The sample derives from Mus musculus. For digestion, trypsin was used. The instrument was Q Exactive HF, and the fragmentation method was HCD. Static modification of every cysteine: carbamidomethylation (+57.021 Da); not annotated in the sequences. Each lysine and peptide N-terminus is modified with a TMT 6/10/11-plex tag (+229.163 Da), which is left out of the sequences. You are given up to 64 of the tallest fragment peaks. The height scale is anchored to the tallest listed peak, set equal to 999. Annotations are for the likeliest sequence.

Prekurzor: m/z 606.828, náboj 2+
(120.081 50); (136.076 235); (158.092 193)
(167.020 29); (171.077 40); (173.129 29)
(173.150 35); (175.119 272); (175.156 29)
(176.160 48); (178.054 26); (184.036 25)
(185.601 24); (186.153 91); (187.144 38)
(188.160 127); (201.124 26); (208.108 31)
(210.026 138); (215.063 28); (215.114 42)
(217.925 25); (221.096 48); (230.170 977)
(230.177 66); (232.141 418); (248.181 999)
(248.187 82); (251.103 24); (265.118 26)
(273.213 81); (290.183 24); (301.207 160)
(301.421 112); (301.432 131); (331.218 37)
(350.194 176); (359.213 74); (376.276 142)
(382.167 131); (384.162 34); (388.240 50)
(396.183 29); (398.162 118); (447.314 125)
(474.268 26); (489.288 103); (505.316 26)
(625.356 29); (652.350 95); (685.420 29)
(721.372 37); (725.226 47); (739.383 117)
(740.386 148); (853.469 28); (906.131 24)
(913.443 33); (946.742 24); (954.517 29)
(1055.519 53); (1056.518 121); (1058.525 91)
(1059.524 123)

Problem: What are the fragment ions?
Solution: y1 +R at 175.119 | y2 +G at 232.141 | y4 +LE at 474.268 | b1 +A at 301.207 | b2 +S at 388.240 | b3 +T at 489.288 | b4 +Y at 652.350 | b5 +S at 739.383 | y1-NH3 at 158.092 | y2-NH3 at 215.114 | b5-H2O at 721.372 | a1 at 273.213 | Imm-Y at 136.076 | intact tag at 230.170

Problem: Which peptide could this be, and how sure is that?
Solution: ASTYSLEGR
Assignment confidence: 0.99

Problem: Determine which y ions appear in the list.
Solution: y1, y2 and y4.